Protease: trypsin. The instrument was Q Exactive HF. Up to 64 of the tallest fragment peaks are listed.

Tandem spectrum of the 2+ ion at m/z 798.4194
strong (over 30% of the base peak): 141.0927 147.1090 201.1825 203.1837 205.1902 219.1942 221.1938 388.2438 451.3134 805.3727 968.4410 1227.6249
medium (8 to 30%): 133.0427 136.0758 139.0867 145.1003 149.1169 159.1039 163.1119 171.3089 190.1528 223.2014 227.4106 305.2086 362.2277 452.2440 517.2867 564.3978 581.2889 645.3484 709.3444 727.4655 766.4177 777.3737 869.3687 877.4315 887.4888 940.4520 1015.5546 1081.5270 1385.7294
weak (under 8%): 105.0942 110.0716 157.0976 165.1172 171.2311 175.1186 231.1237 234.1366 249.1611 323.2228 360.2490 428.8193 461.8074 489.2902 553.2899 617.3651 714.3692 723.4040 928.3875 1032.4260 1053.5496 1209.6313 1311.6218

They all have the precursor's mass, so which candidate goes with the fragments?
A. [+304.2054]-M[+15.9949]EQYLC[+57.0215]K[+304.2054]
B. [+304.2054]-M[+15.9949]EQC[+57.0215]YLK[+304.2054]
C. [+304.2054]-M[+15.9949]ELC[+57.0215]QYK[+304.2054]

[+304.2054]-M[+15.9949]EQC[+57.0215]YLK[+304.2054], candidate B. Per candidate, the matched b and y ions number 6 for A, 10 for B and 4 for C.

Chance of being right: 0.99
Explained peaks: 133.0427 Imm-C(cam) | 136.0758 Imm-Y | 305.2086 whole tag | 451.3134 y(1) | 452.2440 b(1) | 517.2867 b(2)-CH4SO | 553.2899 a(2) | 564.3978 y(2) | 581.2889 b(2) | 645.3484 b(3)-CH4SO | 709.3444 b(3) | 727.4655 y(3) | 766.4177 precursor-CH4SO++ | 805.3727 b(4)-CH4SO | 869.3687 b(4) | 887.4888 y(4) | 968.4410 b(5)-CH4SO | 1015.5546 y(5) | 1032.4260 b(5) | 1081.5270 b(6)-CH4SO